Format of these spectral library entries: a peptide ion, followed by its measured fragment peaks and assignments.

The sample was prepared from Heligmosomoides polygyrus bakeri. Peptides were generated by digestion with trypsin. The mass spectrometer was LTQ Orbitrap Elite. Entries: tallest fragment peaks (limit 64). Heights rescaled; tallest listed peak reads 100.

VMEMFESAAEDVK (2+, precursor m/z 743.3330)
peak(102.054, 2) = imm(E);
peak(104.052, 5) = imm(M);
peak(120.080, 7) = imm(F);
peak(130.086, 2) = y1-NH3;
peak(147.112, 7) = y1;
peak(155.117, 32);
peak(183.113, 2);
peak(185.092, 3);
peak(203.121, 100) = a2;
peak(231.116, 64) = b2;
peak(233.096, 14) = internal ME-CO;
peak(243.079, 2) = internal ME-H2O;
peak(246.181, 12) = y2;
peak(251.118, 4);
peak(261.091, 30) = internal ME;
peak(277.119, 7) = internal FE;
peak(279.117, 4) = internal MF;
peak(332.165, 3) = a3;
peak(360.161, 66) = b3;
peak(364.151, 2) = internal FES;
peak(378.186, 2);
peak(387.162, 2);
peak(390.149, 4) = internal EMF-H2O;
peak(392.131, 10) = internal MEM;
peak(408.159, 7) = internal EMF;
peak(415.203, 3);
peak(456.174, 1);
peak(472.235, 2);
peak(474.184, 4);
peak(490.243, 12);
peak(498.241, 2) = y9^2;
peak(507.229, 4);
peak(511.206, 2);
peak(519.192, 2);
peak(537.202, 2) = internal EMFE;
peak(539.199, 4) = internal MEMF;
peak(545.253, 2);
peak(561.289, 14) = y5;
peak(563.758, 2) = y10^2;
peak(573.251, 2);
peak(593.249, 1);
peak(603.228, 3);
peak(610.274, 3) = a5;
peak(632.328, 13) = y6;
peak(638.269, 2) = b5;
peak(659.249, 1);
peak(677.260, 1);
peak(695.273, 1);
peak(702.292, 2);
peak(719.358, 41) = y7;
peak(748.298, 2);
peak(750.296, 5);
peak(830.392, 6) = y8-H2O;
peak(848.401, 47) = y8;
peak(881.336, 3);
peak(959.451, 1);
peak(977.459, 2) = y9-H2O;
peak(995.469, 67) = y9;
peak(1010.379, 3);
peak(1108.491, 2) = y10-H2O;
peak(1126.509, 42) = y10;
peak(1237.542, 7) = y11-H2O;
peak(1255.553, 51) = y11;
peak(1386.594, 8) = y12
Estimated confidence: very strong, 99%

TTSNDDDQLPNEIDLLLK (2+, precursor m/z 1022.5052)
peak(110.070, 1);
peak(120.080, 2);
peak(130.086, 2) = y1-NH3;
peak(136.075, 1);
peak(147.110, 4) = y1;
peak(159.084, 1);
peak(175.110, 3) = a2;
peak(185.092, 2) = b2-H2O;
peak(203.102, 5) = b2;
peak(213.089, 1);
peak(242.163, 2);
peak(244.118, 2);
peak(260.196, 7) = y2;
peak(272.127, 3) = b3-H2O;
peak(284.124, 10);
peak(314.133, 2);
peak(317.109, 3) = internal SND;
peak(341.149, 2);
peak(352.198, 3);
peak(359.131, 2);
peak(369.198, 2);
peak(373.281, 5) = y3;
peak(386.168, 2) = b4-H2O;
peak(397.208, 4);
peak(454.233, 2) = internal DQLP;
peak(461.201, 4);
peak(486.365, 5) = y4;
peak(519.207, 4) = b5;
peak(547.164, 3);
peak(569.257, 4) = internal PNEID;
peak(601.392, 8) = y5;
peak(608.273, 1);
peak(617.216, 2);
peak(626.282, 24);
peak(640.180, 1);
peak(675.223, 3);
peak(682.342, 5) = internal PNEIDL;
peak(701.272, 1);
peak(714.448, 6);
peak(731.244, 3) = b7-H2O;
peak(749.260, 5) = b7;
peak(753.271, 1);
peak(766.298, 4);
peak(788.304, 3);
peak(795.425, 6);
peak(824.274, 2);
peak(857.409, 1);
peak(859.297, 5);
peak(877.317, 6) = b8;
peak(908.509, 4);
peak(937.354, 2);
peak(954.367, 6);
peak(957.565, 3) = y8;
peak(962.408, 3) = a9;
peak(972.382, 8) = b9-H2O;
peak(990.396, 10) = b9;
peak(1013.497, 4) = parent-H2O^2;
peak(1054.613, 100) = y9;
peak(1167.698, 19) = y10;
peak(1278.738, 3) = y11-NH3;
peak(1295.757, 5) = y11;
peak(1410.786, 6) = y12;
peak(1525.813, 5) = y13;
peak(1640.844, 3) = y14
Estimated confidence: very strong, 99%